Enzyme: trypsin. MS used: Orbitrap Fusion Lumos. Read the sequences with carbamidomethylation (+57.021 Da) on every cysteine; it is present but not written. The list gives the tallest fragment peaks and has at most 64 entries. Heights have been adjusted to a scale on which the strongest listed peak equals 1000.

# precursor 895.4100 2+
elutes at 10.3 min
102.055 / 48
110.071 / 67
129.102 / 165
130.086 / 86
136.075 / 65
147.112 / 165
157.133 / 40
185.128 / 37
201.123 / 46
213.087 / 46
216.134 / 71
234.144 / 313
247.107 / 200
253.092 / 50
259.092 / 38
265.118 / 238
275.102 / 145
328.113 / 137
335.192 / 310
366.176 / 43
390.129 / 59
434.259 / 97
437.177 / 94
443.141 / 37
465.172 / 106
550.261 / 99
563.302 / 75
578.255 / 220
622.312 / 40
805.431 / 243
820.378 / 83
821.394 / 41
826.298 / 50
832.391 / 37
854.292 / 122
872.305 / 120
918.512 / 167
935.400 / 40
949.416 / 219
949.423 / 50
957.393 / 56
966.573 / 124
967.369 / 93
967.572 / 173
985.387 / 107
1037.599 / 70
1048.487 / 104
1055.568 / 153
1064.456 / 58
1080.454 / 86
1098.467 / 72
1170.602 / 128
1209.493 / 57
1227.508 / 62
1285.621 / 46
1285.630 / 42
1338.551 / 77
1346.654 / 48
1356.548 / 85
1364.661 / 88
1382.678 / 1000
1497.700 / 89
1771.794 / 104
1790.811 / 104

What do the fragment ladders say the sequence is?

Precursor record: m/z 895.4100 | charge 2+ | neutral mass 1788.805 Da.

Series: y; read from: C-terminus; start: water plus a proton (19.018):
y1 147.112: +128.094 = K
y2 234.144: +87.032 = S
y3 335.192: +101.048 = T
y4 434.259: +99.067 = V
y5 563.302: +129.043 = E
y7 805.431: +242.129 = a gap that could be E + L/I, or K + N
y8 918.512: +113.081 = L/I
y9 1055.568: +137.056 = H
y10 1170.602: +115.034 = D
y11 1285.630: +115.028 = D
y12 1382.678: +97.048 = P
y13 1497.700: +115.022 = D
Gap from the last y ion to MH+: 292.11 = a gap that could be E + Y

Take a proton (1.007) as the start and read the b series from the N-terminus:
b? 872.305: +871.298 = a gap, left open
b? 985.387: +113.082 = L/I
b? 1098.467: +113.080 = L/I
b? 1227.508: +129.041 = E
b? 1356.548: +129.040 = E

What the steps support is {292.11}DPDDHLLEEVTSK; they leave the rest open. L is written for L/I.

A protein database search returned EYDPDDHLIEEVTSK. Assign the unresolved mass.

292.11: EY, 292.106 by calculation
Calculated mass 1788.805 Da; observed 1788.805 Da.

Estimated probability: 99%
Assignments: 147.11: y1 | 234.14: y2 | 335.19: y3 | 434.26: y4 | 563.30: y5 | 805.43: y7 | 918.51: y8 | 1055.57: y9 | 1170.60: y10 | 1285.63: y11 | 1382.68: y12 | 1497.70: y13 | 872.31: b7 | 985.39: b8 | 1098.47: b9 | 1227.51: b10 | 1356.55: b11 | 129.10: y1-H2O | 130.09: y1-NH3 | 216.13: y2-H2O | 1364.66: y12-H2O | 275.10: b2-H2O | 390.13: b3-H2O | 854.29: b7-H2O | 967.37: b8-H2O | 1080.45: b9-H2O | 1209.49: b10-H2O | 1338.55: b11-H2O | 102.06: a1 | 265.12: a2 | 957.39: a8 | 201.12: internal-VT | 213.09: internal-DP | 253.09: internal-DH | 259.09: internal-EE | 328.11: internal-DPD | 366.18: internal-DHL | 443.14: internal-DPDD | 465.17: internal-PDDH | 578.26: internal-PDDHL | 110.07: imm(H) | 136.08: imm(Y)